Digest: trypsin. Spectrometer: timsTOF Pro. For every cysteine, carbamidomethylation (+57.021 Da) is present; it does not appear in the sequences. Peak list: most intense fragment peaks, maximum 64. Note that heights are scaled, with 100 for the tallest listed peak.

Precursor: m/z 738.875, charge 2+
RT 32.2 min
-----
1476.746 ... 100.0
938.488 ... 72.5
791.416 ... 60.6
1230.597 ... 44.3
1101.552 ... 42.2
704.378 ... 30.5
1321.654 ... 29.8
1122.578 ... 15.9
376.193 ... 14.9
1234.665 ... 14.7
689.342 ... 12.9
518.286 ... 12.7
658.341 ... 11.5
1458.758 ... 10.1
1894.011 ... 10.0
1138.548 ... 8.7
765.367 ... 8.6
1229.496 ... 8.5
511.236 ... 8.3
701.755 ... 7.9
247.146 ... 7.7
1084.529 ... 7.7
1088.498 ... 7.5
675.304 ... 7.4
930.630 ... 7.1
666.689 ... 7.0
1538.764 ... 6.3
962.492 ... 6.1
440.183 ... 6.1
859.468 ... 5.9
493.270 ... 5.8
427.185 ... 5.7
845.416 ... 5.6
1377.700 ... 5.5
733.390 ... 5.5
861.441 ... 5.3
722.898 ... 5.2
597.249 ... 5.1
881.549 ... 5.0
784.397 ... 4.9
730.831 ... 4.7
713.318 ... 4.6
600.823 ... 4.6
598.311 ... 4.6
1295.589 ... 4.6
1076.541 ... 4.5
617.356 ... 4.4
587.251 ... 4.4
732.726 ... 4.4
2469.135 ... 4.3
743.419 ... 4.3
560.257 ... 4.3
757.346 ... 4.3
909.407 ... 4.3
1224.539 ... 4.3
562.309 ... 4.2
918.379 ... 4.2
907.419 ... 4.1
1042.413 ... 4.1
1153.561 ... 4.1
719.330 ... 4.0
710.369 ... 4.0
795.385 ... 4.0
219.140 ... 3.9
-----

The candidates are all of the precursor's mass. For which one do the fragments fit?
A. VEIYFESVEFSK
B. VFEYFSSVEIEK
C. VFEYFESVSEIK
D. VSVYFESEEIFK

Which one? B, VFEYFSSVEIEK.

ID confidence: 0.99
Peak annotations: 247.146 (b2) | 376.193 (b3) | 440.183 (FEY internal) | 518.286 (y4) | 587.251 (FEYF internal) | 617.356 (y5) | 689.342 (y11^2+) | 704.378 (y6) | 791.416 (y7) | 938.488 (y8) | 1084.529 (y9-NH3) | 1088.498 (b9) | 1101.552 (y9) | 1230.597 (y10)